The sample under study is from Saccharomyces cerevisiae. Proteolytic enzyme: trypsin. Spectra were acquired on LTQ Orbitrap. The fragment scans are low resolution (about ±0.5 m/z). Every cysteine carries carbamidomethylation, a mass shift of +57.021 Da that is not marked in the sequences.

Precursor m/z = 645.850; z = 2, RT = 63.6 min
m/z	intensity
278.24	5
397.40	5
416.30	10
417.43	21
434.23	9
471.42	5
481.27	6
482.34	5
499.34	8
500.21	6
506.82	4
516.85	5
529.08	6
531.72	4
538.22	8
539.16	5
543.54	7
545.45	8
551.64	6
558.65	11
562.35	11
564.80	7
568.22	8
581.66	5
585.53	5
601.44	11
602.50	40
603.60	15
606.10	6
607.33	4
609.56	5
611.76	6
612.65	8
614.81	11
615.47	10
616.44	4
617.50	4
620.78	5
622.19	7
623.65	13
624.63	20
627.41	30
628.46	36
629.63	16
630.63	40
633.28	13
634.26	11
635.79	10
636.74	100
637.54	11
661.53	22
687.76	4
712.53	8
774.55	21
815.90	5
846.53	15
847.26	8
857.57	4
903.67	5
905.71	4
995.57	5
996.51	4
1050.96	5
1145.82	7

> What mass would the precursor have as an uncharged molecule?
By the relation M = (m/z − 1.00728) × 2, M is 1289.685 Da.

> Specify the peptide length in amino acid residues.
The peptide has 12 residues.

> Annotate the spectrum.
- 278.24: y2
- 416.30: y4-H2O
- 417.43: y4-NH3
- 434.23: y4
- 499.34: b5-H2O
- 545.45: y5-NH3
- 562.35: y5
- 630.63: b6
- 636.74: p-H2O^2
- 661.53: y6
- 712.53: b7-NH3
- 774.55: y7
- 857.57: b8
- 905.71: y8
- 995.57: b10-H2O

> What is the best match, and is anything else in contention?
LGTNMIVQGVMK
Conf.: 0.99

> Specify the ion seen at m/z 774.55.
mz=774.55; ion=y7; description=the last 7 residues (IVQGVMK), charge 1+

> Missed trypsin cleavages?
No site was missed.

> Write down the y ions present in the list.
y2, y4, y5, y6, y7 and y8.